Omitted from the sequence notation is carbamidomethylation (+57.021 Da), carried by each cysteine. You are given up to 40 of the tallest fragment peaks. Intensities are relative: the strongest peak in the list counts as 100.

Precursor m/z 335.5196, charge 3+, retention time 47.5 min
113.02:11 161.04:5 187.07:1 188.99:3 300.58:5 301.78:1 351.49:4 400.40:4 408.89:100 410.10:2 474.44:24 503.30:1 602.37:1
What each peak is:
503.30: y4
602.37: y5
351.49: y6^2+
408.89: y7^2+
474.44: y8^2+
188.99: b2
161.04: a2
Sequences that fit:
1) GMDVVKKVE	99%
Formula: C43H77N11O14S; Monoisotopic mass: 1003.5372 Da; Precursor error: -0.2 ppm; Backbone bonds with an ion: 5 of 8; From protein: Peptidyl-prolyl cis-trans isomerase (ppi1, P18253); Species: Schizosaccharomyces pombe; Measured neutral mass: 1003.537 Da; Order not fixed by the main ion series: K6-E9

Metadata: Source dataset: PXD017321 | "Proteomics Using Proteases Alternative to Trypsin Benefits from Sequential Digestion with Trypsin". Sample from Schizosaccharomyces pombe OY26. Recorded for this sample: strain: oy26; material: whole cell lysate; extract: in-gel digest with GluC. The protease used was Glu-C. Fragment spectra were generated by CID and measured on LTQ Orbitrap Elite. Fragment tolerance: 0.5 m/z.